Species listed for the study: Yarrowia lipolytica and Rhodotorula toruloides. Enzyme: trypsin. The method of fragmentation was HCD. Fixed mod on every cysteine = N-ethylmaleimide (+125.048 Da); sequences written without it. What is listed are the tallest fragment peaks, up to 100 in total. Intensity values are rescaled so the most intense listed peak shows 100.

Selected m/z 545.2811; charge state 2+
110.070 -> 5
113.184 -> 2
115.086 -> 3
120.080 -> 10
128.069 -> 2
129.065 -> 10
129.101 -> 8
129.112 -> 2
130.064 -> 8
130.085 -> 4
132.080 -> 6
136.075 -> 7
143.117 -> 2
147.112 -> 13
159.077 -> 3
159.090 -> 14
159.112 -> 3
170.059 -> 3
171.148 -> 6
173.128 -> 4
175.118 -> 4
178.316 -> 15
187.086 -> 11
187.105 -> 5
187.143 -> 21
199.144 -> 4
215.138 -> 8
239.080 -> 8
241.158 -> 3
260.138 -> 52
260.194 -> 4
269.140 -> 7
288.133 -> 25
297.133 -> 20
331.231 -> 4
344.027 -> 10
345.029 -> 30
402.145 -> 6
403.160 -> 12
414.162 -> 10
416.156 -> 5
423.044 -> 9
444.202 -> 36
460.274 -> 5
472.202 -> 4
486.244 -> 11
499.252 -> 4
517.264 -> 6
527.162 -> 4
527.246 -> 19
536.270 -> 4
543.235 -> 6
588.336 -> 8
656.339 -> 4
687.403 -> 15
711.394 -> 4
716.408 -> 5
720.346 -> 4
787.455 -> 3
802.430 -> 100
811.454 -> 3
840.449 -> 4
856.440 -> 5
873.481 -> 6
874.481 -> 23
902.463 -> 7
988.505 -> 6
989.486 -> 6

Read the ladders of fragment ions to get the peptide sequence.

The 2+ precursor at m/z 545.2811 corresponds to a neutral mass of 1088.548 Da.

With water plus a proton (19.018) as the starting point, the y ladder from the C-terminus reads:
y1 147.112: +128.094 = K
y2 260.194: +113.082 = L/I
y3 331.231: +71.037 = A
y4 460.274: +129.043 = E
y5 588.336: +128.062 = Q
y6 687.403: +99.067 = V
y7 802.430: +115.027 = D
y8 988.505: +186.075 = W
Last y ion to whole peptide (MH+): 101.05 = T

The b ladder begins at 1.007 (a proton) and is read from the N-terminus:
b2 288.133: +287.126 = a gap consistent with M + R, or T + W
b3 403.160: +115.027 = D

Record: peptide TWDVQEALK, matched; mass 1088.550 Da, calculated. The steps do not tell L from I, so the letters chosen there are not shown by the ladders.

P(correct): 0.99
Fragment matches: y1-H2O (129.101), y1-NH3 (130.085), y1 (147.112), imm W (159.090), a2 (260.138), y2 (260.194), b2 (288.133), y3 (331.231), b3 (403.160), y4 (460.274), internal DVQE (472.202), y8-NH3++ (486.244), precursor-H2O++ (536.270), y5 (588.336), y6 (687.403), y7 (802.430), y8 (988.505)